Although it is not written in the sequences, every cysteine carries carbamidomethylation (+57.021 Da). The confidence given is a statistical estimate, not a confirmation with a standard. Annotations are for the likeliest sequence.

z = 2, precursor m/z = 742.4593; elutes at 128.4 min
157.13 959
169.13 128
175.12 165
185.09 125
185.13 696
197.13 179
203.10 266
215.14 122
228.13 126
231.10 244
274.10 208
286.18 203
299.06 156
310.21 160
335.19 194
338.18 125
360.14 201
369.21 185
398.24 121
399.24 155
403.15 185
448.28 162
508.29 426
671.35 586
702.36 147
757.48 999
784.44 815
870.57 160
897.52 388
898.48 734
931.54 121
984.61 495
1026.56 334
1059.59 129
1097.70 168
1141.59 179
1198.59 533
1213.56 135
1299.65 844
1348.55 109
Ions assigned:
y3 335.19
y4 448.28
y7 757.48
y8 870.57
y9 984.61
y10 1097.70
b2 185.13
b3 286.18
b4-H2O 369.21
a2 157.13
IPV internal 310.21
Interpretation: LATTLNIPVIITSK 0.99
Mods: none
Theoretical neutral mass: 1482.9021 Da
Explained intensity: 35%
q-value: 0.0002
From protein: Glutamate 5-kinase (proB, O67209)
Neutral mass: 1482.904 Da
Order not shown by the fragments: L1-A2, P8-I10, T12-K14
Probably mixed in: AITGDEILYGIYR (2+), giving y1 175.12, y2 338.18, y4 508.29, y5 671.35, y6 784.44, y7 897.52, y8 1026.56, y9 1141.59, y11 1299.65

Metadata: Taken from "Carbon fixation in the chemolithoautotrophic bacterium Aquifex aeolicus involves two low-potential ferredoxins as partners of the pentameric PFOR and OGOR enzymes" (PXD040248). Sample: Aquifex aeolicus. Recorded for this sample: strain: VF5; material: cells; medium: SME mineral medium with H2/CO2 and thiosulfate; time: late exponential phase; extract: soluble fraction. Digestion enzyme: trypsin. The peptide ions were fragmented by HCD; the mass spectrometer was Q Exactive.